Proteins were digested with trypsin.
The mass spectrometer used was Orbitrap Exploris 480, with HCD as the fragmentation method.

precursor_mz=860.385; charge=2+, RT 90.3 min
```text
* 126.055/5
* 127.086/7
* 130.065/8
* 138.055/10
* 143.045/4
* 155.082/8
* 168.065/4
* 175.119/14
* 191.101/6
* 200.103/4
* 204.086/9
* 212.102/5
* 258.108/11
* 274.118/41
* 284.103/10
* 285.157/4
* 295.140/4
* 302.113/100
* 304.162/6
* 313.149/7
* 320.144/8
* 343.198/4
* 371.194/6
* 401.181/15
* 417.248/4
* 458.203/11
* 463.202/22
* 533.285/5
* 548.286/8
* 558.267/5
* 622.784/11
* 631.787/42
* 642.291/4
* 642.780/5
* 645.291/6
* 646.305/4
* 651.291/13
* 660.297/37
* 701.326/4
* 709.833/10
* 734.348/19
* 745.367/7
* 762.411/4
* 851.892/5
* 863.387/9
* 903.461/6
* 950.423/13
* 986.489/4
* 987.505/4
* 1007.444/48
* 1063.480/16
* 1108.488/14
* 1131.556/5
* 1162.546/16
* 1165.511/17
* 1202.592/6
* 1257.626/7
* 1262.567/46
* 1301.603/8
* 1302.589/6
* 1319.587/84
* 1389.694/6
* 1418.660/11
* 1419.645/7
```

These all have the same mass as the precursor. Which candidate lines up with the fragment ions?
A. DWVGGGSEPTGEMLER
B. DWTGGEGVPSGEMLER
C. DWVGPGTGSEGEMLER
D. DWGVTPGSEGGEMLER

Answer: C
Looking at matched b and y ions, we get 14 for A, 8 for B, 19 for C and 12 for D.

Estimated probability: 0.99
Ions assigned: 302.11 b2, 1319.59 y13, 1007.44 y9, 1262.57 y12, 631.79 y12^2, 274.12 a2, 660.30 y13^2, 734.35 y6, 1165.51 y11, 401.18 b3, 175.12 y1, 1108.49 y10, 651.29 y13-18^2, 950.42 y8, 622.78 y12-18^2, 458.20 b4, 1418.66 y14, 709.83 y14^2, 284.10 b2-18, 863.39 y7, 155.08 int GP, 548.29 y4, 127.09 int GP-28, 313.15 int GPGT, 304.16 y2, 212.10 int GPG, 417.25 y3